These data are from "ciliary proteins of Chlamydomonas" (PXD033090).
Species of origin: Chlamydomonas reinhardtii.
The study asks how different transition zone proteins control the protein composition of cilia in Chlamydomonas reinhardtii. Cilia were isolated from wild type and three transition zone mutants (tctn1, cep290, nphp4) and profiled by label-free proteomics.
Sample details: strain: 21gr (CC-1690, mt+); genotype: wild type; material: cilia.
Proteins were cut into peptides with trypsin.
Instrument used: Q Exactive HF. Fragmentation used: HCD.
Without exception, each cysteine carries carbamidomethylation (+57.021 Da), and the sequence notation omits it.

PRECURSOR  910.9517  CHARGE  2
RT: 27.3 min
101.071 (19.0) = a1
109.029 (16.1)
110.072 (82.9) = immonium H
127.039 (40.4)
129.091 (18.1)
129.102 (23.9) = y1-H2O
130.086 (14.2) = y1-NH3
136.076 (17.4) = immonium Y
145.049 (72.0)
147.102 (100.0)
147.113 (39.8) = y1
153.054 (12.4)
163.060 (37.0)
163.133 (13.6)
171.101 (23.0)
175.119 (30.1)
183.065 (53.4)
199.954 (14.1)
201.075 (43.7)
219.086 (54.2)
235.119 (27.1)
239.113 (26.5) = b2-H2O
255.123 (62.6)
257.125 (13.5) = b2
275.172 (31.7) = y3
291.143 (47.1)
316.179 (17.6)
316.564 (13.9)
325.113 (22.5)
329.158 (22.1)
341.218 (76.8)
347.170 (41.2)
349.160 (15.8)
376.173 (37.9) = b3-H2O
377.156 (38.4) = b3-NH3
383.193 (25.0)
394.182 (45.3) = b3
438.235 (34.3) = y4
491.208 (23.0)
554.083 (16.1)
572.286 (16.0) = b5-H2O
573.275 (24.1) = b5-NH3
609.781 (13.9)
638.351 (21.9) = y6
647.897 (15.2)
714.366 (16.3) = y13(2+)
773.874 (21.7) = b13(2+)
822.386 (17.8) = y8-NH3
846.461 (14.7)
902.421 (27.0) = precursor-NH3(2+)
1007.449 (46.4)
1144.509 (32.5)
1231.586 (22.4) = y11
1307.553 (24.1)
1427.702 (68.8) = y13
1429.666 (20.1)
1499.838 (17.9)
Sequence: QQHPVYQTSNSIYGAK (prob. 0.90)
Formula: C80H121N23O26; Theoretical neutral mass: 1819.8853 Da; Backbone bonds with an ion: 7 of 15; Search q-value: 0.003